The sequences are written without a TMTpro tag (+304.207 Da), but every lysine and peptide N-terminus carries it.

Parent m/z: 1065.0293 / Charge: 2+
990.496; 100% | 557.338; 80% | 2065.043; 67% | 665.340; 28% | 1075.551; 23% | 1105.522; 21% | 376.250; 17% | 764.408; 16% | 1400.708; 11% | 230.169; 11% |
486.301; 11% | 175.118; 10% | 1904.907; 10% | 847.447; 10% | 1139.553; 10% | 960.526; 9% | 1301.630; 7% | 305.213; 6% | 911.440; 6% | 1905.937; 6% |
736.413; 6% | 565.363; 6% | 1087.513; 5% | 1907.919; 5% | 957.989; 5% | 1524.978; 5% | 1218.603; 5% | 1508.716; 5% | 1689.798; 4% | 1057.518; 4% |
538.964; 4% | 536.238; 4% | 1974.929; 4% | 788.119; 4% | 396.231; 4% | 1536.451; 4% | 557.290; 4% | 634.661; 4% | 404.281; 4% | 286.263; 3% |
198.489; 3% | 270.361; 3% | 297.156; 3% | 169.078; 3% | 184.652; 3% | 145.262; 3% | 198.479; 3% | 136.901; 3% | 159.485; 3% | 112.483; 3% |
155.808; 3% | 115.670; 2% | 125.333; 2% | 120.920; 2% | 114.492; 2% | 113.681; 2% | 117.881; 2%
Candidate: ASSDVM[+15.9949]LN[+0.9840]GFGGDAPTLR
Confidence: firm
PTMs: oxidation on M6 and deamidation on N8 | Bonds covered: 9 of 17 | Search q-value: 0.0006 | Species: Mus musculus | Neutral mass: 2128.044 Da
Fragment matches: 175.118 -> y1+, 486.301 -> y4+, 557.338 -> y5+, 990.496 -> y10+, 1105.522 -> y11+, 1218.603 -> y12+, 376.250 -> b1+, 665.340 -> b4+, 764.408 -> b5+, 911.440 -> b6+, 1139.553 -> b8+, 1087.513 -> y11-H2O+, 1400.708 -> y14-CH4SO+, 1689.798 -> y17-CH4SO+, 847.447 -> b6-CH4SO+, 960.526 -> b7-CH4SO+, 1075.551 -> b8-CH4SO+, 1508.716 -> b13-CH4SO+, 736.413 -> a5+, 305.213 -> cleaved tag

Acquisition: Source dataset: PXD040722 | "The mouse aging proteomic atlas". The biological material was derived from Mus musculus. Experimental condition: strain: C57BL/6J; genotype: wild type; mixed in run: ages 6, 15, 24 and 30 months. The digesting enzyme was trypsin. Data acquired on Orbitrap Fusion Lumos.